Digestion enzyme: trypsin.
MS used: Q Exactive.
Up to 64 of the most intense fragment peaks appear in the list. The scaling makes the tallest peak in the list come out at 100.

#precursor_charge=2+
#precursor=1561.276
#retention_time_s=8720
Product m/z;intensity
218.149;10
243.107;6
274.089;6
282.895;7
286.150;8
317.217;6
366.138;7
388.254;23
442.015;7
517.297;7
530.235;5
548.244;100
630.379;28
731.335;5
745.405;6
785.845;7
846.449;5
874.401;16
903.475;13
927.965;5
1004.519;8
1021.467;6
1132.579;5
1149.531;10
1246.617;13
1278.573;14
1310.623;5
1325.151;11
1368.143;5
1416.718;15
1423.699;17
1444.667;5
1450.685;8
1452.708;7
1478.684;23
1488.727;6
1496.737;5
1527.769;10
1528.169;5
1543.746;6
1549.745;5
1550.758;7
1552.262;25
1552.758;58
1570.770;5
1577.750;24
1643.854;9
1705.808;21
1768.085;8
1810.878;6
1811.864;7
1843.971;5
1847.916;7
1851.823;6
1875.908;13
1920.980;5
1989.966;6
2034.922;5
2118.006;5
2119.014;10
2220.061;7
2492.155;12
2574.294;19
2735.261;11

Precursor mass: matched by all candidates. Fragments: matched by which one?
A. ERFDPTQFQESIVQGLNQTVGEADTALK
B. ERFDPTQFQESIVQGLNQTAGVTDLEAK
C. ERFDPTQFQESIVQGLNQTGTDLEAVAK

Best fit: C
Ion types: b and y; matched: 21 for A, 23 for B and 30 for C.

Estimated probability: 99%
Annotation: 218.149 y2+ | 317.217 y3+ | 388.254 y4+ | 517.297 y5+ | 630.379 y6+ | 745.405 y7+ | 846.449 y8+ | 903.475 y9+ | 1004.519 y10+ | 1132.579 y11+ | 1246.617 y12+ | 1416.718 y14+ | 1643.854 y16+ | 1843.971 y18+ | 2574.294 y24+ | 1496.737 y27++ | 286.150 b2+ | 548.244 b4+ | 874.401 b7+ | 1021.467 b8+ | 1149.531 b9+ | 1278.573 b10+ | 1478.684 b12+ | 1577.750 b13+ | 1705.808 b14+ | 1875.908 b16+ | 1989.966 b17+ | 2118.006 b18+ | 2492.155 b22+ | 1452.708 b26++ | 1527.769 y15-NH3+ | 530.235 b4-H2O+ | 1450.685 a12+ | 1847.916 a16+ | 1552.262 parent-H2O++ | 1552.758 parent-NH3++ | 243.107 int(NQ) | 731.335 int(PTQFQE) | 2119.014 b18+ isotope